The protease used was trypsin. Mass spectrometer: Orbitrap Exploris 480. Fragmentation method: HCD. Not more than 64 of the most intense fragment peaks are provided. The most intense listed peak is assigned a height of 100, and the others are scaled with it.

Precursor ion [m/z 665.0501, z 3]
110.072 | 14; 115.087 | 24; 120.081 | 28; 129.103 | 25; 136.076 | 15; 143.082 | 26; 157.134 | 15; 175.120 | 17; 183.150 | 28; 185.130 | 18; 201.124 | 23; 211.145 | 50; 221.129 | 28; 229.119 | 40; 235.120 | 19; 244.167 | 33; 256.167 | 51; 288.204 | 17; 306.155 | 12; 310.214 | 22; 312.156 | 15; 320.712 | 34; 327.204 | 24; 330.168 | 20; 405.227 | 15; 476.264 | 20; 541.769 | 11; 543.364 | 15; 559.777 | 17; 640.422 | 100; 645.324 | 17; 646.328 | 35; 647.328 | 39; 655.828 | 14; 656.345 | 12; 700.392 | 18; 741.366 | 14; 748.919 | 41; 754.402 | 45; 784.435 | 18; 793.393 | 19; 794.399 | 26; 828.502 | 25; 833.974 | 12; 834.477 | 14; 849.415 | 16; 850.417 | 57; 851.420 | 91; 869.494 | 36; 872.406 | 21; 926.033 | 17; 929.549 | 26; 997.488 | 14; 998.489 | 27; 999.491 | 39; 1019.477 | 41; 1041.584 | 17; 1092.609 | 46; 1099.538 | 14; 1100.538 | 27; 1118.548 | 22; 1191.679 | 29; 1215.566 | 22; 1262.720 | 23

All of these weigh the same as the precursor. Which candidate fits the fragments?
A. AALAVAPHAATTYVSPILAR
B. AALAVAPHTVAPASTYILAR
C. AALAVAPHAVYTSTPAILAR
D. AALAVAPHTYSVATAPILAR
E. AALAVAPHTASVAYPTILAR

Selected: C, AALAVAPHAVYTSTPAILAR. The counts of b and y ions that match are 12 for A, 11 for B, 18 for C, 13 for D and 11 for E.

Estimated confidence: near certain
Explained peaks: 110.072 imm. H | 115.087 a2 | 136.076 imm. Y | 143.082 b2 | 175.120 y1 | 256.167 b3 | 306.155 int(APH) | 320.712 y6^2 | 327.204 b4 | 405.227 int(VAPH) | 543.364 y5 | 640.422 y6 | 700.392 y13^2 | 748.919 y14^2 | 784.435 y15^2 | 828.502 y8 | 833.974 y16^2 | 834.477 y16^2+i | 869.494 y17^2 | 926.033 y18^2 | 929.549 y9 | 1092.609 y10 | 1191.679 y11 | 1262.720 y12